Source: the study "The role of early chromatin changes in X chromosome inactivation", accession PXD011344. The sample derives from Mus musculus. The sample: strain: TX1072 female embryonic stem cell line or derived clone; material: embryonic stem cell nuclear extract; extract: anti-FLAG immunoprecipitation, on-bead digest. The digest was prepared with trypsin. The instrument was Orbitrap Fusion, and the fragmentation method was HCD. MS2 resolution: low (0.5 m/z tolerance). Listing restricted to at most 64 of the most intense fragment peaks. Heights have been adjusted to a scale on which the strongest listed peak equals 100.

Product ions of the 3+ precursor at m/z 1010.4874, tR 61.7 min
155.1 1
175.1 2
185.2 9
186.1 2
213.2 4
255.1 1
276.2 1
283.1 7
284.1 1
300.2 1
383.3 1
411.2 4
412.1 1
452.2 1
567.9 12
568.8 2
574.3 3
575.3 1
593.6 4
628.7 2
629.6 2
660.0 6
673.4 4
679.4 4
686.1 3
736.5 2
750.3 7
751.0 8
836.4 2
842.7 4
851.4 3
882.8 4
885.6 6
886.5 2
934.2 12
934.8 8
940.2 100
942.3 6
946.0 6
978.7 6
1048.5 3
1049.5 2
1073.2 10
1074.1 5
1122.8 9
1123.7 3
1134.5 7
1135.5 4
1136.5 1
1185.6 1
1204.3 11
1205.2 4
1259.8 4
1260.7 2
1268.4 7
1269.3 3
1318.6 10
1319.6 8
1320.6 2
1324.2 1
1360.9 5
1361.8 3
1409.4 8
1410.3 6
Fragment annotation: y1 +R at 175.1; y6 at 679.4; y8 +GD at 851.4; y11 +PGE at 1134.5; y11^2 at 567.9; y13 +PS at 1318.6; y13^2 at 660.0; y20^2 at 1073.2; y21^2 +V at 1122.8; y22^2 +Y at 1204.3; y25^2 +GQQ at 1360.9; y26^2 +P at 1409.4; b2 +VL at 213.2; b9 at 1048.5; a2 at 185.2; y26^3 or b17-17^2 at 940.2; b9 13C at 1049.5; y11 13C at 1135.5; y13 13C at 1319.6
Top hit: VLPGQQYVYVLHANEPSPGEGDSNCVTR
Confidence in the match: near certain
Modifications: none
Calculated monoisotopic mass: 3028.4349 Da
Error: +1.8 ppm
Matched intensity: 57%
From protein: Ceruloplasmin (Cp, Q61147)
Species: Mus musculus
Residues whose order the peaks leave open: V1-L2, G4-Q6, V10-E15, P16-S17, P18-E20, G21-D22, S23-T27